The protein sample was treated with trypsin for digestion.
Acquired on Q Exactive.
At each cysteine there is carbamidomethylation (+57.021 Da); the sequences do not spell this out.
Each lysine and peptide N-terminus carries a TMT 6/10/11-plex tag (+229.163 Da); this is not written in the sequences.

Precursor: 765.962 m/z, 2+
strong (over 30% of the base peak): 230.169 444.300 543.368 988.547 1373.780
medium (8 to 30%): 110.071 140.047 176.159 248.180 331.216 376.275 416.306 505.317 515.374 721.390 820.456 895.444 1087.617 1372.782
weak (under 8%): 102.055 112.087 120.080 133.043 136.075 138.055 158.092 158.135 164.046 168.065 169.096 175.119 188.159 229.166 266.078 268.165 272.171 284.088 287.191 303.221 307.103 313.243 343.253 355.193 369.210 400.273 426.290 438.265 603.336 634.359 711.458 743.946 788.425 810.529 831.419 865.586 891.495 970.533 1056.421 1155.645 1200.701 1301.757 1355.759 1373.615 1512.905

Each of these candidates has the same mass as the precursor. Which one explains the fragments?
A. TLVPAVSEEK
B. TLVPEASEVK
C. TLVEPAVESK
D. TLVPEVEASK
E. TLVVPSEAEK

(A)
Tally of matched b and y ions: 15 for A, 9 for B, 8 for C, 9 for D and 9 for E.

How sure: high
Matched peaks: y1 (376.275); y2 (505.317); y3 (634.359); y4 (721.390); y5 (820.456); y6 (891.495); y7 (988.547); y8 (1087.617); y9 (1200.701); b1 (331.216); b2 (444.300); b3 (543.368); b5 (711.458); b6 (810.529); b9 (1155.645); y7-H2O (970.533); b2-H2O (426.290); a1 (303.221); a2 (416.306); a3 (515.374); internal PA (169.096); internal VPA (268.165); immonium E (102.055); intact tag (230.169)